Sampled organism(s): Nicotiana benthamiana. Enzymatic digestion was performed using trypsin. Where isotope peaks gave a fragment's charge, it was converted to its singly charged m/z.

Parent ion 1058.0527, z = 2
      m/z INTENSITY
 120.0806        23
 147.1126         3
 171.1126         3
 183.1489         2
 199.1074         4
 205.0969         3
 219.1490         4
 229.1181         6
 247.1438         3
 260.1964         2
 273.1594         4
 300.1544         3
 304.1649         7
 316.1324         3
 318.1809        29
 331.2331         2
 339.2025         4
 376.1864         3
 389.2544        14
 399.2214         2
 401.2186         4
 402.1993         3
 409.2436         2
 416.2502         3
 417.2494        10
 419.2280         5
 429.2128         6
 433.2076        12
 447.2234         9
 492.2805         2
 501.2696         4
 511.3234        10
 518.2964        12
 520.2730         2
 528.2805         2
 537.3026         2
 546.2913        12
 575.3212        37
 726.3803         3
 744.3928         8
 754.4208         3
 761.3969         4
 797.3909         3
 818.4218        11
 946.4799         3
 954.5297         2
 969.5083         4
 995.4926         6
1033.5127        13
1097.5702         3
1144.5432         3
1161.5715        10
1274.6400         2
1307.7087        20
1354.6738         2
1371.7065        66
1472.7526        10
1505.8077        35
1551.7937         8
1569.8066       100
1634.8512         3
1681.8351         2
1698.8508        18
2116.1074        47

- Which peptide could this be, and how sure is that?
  {"LGFVEPTPIQSQGWPM[Oxidation]ALK": "99%"}

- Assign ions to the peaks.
  120.0806 immonium F, 147.1126 y1, 171.1126 b2, 199.1074 PT internal, 205.0969 GF internal, 219.1490 FV-CO internal, 229.1181 VE internal, 247.1438 FV internal, 260.1964 y2, 304.1649 GFV internal, 316.1324 PM[Oxidation]A internal, 318.1809 b3, 331.2331 y3, 339.2025 PIQ internal, 376.1864 FVE internal, 389.2544 a4, 409.2436 PTPI internal, 417.2494 b4, 429.2128 PM[Oxidation]AL internal, 433.2076 GFVE internal, 511.3234 y5-CH4SO, 518.2964 a5, 528.2805 b5-H2O, 537.3026 PTPIQ internal, 546.2913 b5, 575.3212 y5, 726.3803 b7-H2O, 744.3928 b7, 754.4208 y7-CH4SO, 761.3969 y6, 818.4218 y7, 946.4799 y8, 954.5297 b9, 969.5083 y9-CH4SO, 1033.5127 y9, 1097.5702 y10-CH4SO, 1144.5432 y10-NH3, 1161.5715 y10, 1307.7087 y12-CH4SO, 1371.7065 y12, 1472.7526 y13, 1505.8077 y14-CH4SO, 1551.7937 y14-H2O, 1569.8066 y14, 1634.8512 y15-CH4SO, 1681.8351 y15-NH3, 1698.8508 y15

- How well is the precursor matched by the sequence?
  A theoretical m/z of 1058.0508 puts the error at +1.8 ppm.

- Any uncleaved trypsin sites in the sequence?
  None.